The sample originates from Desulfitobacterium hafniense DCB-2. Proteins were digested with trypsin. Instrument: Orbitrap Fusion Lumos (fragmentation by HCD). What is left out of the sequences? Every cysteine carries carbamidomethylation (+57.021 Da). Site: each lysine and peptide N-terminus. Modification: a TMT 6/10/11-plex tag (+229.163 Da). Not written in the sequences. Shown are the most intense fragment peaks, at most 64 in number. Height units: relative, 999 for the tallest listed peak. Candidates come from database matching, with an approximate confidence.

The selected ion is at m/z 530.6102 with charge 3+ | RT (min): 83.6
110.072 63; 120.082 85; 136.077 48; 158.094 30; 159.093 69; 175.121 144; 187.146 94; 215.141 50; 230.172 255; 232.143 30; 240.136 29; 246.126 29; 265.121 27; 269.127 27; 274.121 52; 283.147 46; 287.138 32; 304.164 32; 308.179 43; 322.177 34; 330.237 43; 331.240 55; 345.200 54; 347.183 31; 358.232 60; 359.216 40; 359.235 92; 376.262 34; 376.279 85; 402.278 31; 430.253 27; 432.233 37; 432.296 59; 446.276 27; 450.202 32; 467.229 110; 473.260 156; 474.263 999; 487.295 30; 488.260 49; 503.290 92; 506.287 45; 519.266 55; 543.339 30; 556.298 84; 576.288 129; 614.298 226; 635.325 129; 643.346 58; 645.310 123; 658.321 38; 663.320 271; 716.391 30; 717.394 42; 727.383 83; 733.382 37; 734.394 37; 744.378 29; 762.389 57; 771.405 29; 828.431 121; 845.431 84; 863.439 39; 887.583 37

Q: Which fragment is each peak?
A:
* 663.32 = b5
* 230.17 = whole tag
* 614.30 = y4
* 175.12 = y1
* 635.33 = a5
* 576.29 = b4
* 645.31 = b5-H2O
* 828.43 = y6
* 467.23 = y3
* 120.08 = immonium F
* 845.43 = b7-H2O
* 727.38 = y5
* 762.39 = b6
* 519.27 = b3
* 345.20 = b1
* 136.08 = immonium Y
* 863.44 = b7
* 734.39 = a6
* 432.23 = b2
* 450.20 = y3-NH3
* 287.14 = y2-NH3
* 304.16 = y2
* 158.09 = y1-NH3
* 744.38 = b6-H2O

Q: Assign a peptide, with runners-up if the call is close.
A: DSSGSVTLFYER
P(correct): 99%

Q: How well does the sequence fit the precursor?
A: The theoretical value, m/z 530.6051, yields a relative error of +9.5 ppm.

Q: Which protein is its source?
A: Abortive phage infection protein C-terminal domain-containing protein (Dhaf_2826, B8FXD1), residues 396 to 407.

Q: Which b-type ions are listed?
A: b1, b2, b3, b4, b5, b6 and b7.

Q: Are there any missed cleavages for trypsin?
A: None were missed.